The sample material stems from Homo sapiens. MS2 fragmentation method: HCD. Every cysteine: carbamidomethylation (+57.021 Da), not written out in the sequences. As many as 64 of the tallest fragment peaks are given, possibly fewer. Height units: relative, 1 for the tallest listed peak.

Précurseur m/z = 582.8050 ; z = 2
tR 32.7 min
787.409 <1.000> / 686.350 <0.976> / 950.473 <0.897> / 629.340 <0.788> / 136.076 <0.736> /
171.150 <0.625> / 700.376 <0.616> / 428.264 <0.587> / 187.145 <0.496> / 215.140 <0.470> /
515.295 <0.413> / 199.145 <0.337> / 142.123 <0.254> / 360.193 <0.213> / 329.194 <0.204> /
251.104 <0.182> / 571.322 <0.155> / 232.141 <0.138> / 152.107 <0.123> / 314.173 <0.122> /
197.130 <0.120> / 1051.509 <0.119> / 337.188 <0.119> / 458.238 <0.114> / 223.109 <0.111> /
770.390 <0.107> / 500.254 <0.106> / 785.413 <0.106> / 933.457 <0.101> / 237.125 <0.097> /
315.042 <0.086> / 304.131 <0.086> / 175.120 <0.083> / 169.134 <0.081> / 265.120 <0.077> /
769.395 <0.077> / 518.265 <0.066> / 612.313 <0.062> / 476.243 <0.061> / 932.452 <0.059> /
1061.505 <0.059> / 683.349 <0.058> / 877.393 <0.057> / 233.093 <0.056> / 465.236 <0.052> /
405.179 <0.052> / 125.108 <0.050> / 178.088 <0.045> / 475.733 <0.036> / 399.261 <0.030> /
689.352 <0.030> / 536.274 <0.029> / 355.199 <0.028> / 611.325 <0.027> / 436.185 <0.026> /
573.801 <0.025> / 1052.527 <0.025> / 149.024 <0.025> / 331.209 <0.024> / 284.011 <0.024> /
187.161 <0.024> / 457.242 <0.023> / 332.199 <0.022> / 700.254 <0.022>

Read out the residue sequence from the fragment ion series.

Precursor at m/z 582.8050 and 2+, hence neutral mass 1163.595 Da.

For the y series, read from the C-terminus and start from water plus a proton (19.018):
y1 175.120: +156.102 = R
y2 232.141: +57.021 = G
y3 331.209: +99.068 = V
y4 428.264: +97.055 = P
y5 515.295: +87.031 = S
y6 629.340: +114.045 = N
y7 700.376: +71.036 = A
y8 787.409: +87.033 = S
y9 950.473: +163.064 = Y
Taking the last y ion from MH+ leaves 214.13 = a gap (could be L/I + T, in either order)

Here is the b series, read from the N-terminus and starting from a proton (1.007):
b2 215.140: +214.133 = a gap (could be L/I + T, in either order)
b4 465.236: +250.096 = a gap (could be S + Y, in either order)
b5 536.274: +71.038 = A

Result: [gap 214.133]YSANSPVGR, incomplete where a mass is shown.

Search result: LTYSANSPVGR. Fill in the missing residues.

The gap of 214.133 is LT, calculated 214.132.
Whole peptide: calculated 1163.593 Da, measured 1163.595.

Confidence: very strong, 99%
Labelled peaks:
mz,ion
136.076,immonium Y
175.120,y1
187.145,a2
197.130,b2-18
215.140,b2
223.109,YS-28 internal
232.141,y2
233.093,YS-18 internal
237.125,TY-28 internal
251.104,YS internal
265.120,TY internal
331.209,y3
360.193,b3-18
428.264,y4
436.185,YSAN internal
465.236,b4
515.295,y5
518.265,b5-18
536.274,b5
573.801,precursor-18^2
611.325,y6-18
612.313,y6-17
629.340,y6
683.349,y7-17
700.376,y7
769.395,y8-18
770.390,y8-17
787.409,y8
950.473,y9